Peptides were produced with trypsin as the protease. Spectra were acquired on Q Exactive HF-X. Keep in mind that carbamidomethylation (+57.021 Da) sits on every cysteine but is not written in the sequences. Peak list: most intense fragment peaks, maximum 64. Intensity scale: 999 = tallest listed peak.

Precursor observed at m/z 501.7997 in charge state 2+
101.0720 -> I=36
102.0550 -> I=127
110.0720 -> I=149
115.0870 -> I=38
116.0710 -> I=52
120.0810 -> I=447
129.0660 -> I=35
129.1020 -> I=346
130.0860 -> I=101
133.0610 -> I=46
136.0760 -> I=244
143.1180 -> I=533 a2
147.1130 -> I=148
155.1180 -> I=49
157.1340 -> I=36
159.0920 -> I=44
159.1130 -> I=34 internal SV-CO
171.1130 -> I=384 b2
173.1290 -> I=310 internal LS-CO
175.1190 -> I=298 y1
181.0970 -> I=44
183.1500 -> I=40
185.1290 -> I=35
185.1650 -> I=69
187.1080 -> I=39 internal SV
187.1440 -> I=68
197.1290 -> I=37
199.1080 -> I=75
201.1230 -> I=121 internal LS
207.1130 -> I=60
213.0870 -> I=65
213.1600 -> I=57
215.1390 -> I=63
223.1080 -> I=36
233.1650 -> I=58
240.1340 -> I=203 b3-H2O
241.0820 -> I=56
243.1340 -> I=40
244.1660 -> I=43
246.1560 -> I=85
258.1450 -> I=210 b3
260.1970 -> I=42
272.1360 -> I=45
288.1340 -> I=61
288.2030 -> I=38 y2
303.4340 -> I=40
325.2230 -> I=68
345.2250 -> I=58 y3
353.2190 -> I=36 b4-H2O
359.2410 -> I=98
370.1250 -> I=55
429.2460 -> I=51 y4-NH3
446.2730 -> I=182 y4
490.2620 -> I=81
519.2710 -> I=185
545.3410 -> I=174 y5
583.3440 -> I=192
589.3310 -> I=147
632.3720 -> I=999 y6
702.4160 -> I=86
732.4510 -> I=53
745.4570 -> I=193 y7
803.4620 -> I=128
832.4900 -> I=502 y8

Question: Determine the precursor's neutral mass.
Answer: Taking the proton mass 1.00728 off the m/z and then multiplying by 2 gives 1001.585 Da.

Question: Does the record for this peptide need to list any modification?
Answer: No, there is none to report.

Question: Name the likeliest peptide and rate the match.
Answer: GLSISVTGIR (prob. 0.99)

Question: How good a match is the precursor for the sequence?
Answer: Theoretical m/z = 501.8007, thus error = -2.1 ppm.

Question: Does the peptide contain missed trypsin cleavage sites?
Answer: The peptide contains none.